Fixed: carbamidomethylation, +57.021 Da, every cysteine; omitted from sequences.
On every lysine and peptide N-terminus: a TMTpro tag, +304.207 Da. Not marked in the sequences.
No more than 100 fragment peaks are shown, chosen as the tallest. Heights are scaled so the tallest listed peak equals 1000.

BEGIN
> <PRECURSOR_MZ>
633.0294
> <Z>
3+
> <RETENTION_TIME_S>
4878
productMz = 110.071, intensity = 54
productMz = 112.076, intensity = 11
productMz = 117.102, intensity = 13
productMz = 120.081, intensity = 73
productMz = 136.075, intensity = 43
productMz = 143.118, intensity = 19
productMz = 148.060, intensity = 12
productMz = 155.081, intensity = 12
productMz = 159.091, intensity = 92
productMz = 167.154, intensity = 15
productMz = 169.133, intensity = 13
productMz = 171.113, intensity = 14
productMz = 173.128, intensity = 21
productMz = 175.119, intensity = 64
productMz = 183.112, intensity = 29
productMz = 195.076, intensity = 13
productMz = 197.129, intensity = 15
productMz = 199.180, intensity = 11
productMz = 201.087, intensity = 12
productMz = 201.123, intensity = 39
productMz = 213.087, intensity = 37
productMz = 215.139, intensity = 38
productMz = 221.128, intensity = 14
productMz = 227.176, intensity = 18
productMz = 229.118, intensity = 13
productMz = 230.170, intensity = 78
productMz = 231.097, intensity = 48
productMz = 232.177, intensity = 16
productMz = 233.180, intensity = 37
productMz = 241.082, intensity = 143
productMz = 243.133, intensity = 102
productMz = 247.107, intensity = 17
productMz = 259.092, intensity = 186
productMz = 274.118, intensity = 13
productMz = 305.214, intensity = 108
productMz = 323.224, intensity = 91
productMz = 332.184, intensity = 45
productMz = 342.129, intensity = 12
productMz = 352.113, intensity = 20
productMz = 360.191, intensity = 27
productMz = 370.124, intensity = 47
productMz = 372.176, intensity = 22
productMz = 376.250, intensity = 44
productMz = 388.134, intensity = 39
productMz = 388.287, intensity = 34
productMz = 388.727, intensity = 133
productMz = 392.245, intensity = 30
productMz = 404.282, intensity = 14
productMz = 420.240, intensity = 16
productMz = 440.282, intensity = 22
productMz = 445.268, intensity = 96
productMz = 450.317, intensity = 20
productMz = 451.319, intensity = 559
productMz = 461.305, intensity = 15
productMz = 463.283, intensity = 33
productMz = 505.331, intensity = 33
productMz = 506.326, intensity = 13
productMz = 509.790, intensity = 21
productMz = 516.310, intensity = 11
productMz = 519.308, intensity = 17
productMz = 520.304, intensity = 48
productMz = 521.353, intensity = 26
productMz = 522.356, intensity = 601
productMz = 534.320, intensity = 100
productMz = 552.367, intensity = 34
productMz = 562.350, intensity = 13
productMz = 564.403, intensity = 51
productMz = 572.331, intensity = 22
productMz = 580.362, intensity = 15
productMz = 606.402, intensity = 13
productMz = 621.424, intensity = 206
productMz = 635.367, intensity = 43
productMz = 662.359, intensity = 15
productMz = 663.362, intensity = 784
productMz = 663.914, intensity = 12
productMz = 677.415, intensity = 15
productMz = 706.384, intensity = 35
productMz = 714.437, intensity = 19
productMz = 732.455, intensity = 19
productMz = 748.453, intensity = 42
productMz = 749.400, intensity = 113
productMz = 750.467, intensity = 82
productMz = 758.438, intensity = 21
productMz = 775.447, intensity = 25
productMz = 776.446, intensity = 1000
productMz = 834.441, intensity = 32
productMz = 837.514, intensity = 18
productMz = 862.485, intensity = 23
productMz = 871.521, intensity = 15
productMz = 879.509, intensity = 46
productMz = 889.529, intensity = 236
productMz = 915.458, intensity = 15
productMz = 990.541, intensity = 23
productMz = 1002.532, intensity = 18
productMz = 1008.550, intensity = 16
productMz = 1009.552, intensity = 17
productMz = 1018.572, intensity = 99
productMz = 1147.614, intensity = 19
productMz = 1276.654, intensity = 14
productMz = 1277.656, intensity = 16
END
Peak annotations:
y1+ 451.319
y2+ 522.356
y3+ 621.424
y4+ 750.467
y5+ 879.509
y6+ 1008.550
b1+ 376.250
b2+ 463.283
b3+ 534.320
b4+ 663.362
b5+ 776.446
b6+ 889.529
b7+ 1018.572
b8+ 1147.614
b9+ 1276.654
y2-NH3+ 505.331
y4-H2O+ 732.455
y5-NH3+ 862.485
y6-H2O+ 990.541
b2-H2O+ 445.268
b3-H2O+ 516.310
b5-H2O+ 758.438
b6-H2O+ 871.521
a3+ 506.326
a4+ 635.367
a5+ 748.453
int. VA-CO 143.118
int. VA 171.113
int. LI-CO 199.180
int. AE 201.087
int. EV-CO 201.123
int. EL-CO 215.139
int. LI 227.176
int. EV 229.118
int. EE-CO 231.097
int. EE-H2O 241.082
int. EL 243.133
int. EE 259.092
int. EEE-H2O 370.124
int. IEE 372.176
int. EEE 388.134
intact tag 305.214
y6+ iso1 1009.552
b9+ iso1 1277.656
Likeliest peptide: ASAELIEEEVAK [near certain]
PTMs: only the fixed ones; Error: -2.0 ppm; Intensity explained: 74%; Bonds covered: 11 of 11; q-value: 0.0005; Taxon: Homo sapiens; Observed mass: 1896.066 Da; Order taken from the database: none

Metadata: The sample was taken from Homo sapiens. Proteolysis: trypsin. MS/MS on Orbitrap Exploris 480, fragmentation by HCD.